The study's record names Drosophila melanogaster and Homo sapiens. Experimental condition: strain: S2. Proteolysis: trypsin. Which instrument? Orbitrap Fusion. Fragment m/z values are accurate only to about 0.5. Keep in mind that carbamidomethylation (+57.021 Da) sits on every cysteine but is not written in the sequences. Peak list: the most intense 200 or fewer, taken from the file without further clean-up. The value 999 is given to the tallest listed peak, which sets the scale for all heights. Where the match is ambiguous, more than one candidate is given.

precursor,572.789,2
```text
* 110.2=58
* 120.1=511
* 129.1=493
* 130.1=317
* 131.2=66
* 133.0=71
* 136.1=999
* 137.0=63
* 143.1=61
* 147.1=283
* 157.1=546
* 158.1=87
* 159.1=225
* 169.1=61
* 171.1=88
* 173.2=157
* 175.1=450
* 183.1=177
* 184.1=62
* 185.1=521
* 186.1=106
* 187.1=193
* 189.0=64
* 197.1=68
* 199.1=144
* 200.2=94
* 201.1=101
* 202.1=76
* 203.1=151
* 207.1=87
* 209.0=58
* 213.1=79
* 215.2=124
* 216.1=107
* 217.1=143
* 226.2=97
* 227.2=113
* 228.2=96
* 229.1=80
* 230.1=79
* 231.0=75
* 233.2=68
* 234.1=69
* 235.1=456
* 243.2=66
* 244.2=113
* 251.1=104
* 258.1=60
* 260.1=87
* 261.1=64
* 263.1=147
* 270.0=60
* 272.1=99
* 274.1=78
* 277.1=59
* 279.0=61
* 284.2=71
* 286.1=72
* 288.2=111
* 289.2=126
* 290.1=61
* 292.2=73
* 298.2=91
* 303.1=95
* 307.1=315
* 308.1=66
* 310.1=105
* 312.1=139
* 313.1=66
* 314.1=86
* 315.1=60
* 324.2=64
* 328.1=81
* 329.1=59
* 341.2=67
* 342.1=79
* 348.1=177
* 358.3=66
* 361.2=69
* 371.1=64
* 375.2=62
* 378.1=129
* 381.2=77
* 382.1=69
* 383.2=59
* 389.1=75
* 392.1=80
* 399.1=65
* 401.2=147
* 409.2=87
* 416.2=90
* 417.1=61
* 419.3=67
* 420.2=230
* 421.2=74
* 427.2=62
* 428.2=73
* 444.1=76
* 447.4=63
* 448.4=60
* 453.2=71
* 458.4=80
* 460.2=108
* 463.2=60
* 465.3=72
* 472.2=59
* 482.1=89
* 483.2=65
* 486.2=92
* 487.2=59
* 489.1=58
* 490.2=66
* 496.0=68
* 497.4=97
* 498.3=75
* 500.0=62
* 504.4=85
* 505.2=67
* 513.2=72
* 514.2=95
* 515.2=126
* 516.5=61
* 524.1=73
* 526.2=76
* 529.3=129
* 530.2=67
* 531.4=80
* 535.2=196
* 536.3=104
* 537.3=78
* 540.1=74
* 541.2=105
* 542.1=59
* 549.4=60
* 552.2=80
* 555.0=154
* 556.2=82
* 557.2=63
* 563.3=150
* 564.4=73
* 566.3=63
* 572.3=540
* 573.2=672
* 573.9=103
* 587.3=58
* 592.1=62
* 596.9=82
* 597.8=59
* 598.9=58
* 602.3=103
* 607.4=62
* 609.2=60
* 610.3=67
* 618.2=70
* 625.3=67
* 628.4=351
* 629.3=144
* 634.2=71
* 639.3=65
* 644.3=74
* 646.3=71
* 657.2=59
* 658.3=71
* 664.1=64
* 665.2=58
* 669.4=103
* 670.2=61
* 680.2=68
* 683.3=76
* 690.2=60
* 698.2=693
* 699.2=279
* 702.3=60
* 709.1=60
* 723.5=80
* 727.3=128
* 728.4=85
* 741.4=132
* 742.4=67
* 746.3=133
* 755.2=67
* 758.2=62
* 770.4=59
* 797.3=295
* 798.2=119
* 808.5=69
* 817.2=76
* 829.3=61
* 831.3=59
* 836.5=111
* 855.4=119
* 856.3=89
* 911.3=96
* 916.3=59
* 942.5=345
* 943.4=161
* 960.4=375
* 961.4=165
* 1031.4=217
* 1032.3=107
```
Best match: LAYVYDLCK
Conf.: 99%
Formula: C53H81N11O15S | Matched intensity: 25% | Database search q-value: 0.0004 | Measured neutral mass: 1143.563 Da
Fragment annotation: 129.1: y1-H2O | 136.1: immonium Y | 147.1: y1 | 157.1: a2 | 185.1: b2 | 307.1: y2 | 348.1: b3 | 420.2: y3 | 421.2: y3 iso1 | 535.2: y4 | 610.3: b5 | 698.2: y5 | 699.2: y5 iso1 | 797.3: y6 | 798.2: y6 iso1 | 960.4: y7 | 961.4: y7 iso1 | 1031.4: y8 | 1032.3: y8 iso1